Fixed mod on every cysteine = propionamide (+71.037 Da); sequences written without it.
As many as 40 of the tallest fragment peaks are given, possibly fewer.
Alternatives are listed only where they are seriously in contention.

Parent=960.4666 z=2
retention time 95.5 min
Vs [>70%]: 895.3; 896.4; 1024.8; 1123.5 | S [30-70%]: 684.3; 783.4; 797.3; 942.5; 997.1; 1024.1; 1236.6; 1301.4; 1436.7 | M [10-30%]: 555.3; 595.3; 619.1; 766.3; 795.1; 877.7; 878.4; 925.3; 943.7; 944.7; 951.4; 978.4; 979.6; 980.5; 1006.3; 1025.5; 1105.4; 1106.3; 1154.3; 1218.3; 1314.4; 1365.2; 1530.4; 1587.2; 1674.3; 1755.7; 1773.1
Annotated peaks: 619.1 (y6), 766.3 (y7 +M[Oxidation]), 895.3 (y8 +E), 1024.1 (y9 +E), 1123.5 (y10 +V), 1236.6 (y11 +I), 1436.7 (y13 +AE), 555.3 (b6), 684.3 (b7 +E), 797.3 (b8 +I), 1025.5 (b10 +VE), 1301.4 (b12 +EM[Oxidation]), 1530.4 (b14 +ND), 1006.3 (y9-H2O), 1105.4 (y10-H2O), 1106.3 (y10-NH3), 795.1 (y15-H2O^2), 1755.7 (b17-H2O), 878.4 (b9-H2O or y8-NH3), 951.4 (p-H2O^2)
Sequence: LAEGLAEIVEEM[Oxidation]NDGSVK (0.99)
Molecular formula: C80H134N20O32S; Theoretical neutral mass: 1918.9194 Da; Matched intensity: 53%; Bonds covered: 9 of 17; Source protein: phosphoenolpyruvate--glycerone phosphotransferase (CPZ25_014545, A0A4P9CCB3); Residues: 15-32; Species: Eubacterium maltosivorans; Measured neutral mass: 1918.919 Da; Stretches of unproven order: L1-L5, N13-D14, G15-K18

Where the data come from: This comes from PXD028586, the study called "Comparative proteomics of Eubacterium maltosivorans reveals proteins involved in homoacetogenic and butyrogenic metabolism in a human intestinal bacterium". The sample was prepared from Eubacterium maltosivorans. Sample details: material: cells; time: late exponential phase. The sample was digested using trypsin. The measurements used LTQ Orbitrap as the mass spectrometer and CID for fragmentation. The fragment scans are low resolution (about ±0.5 m/z).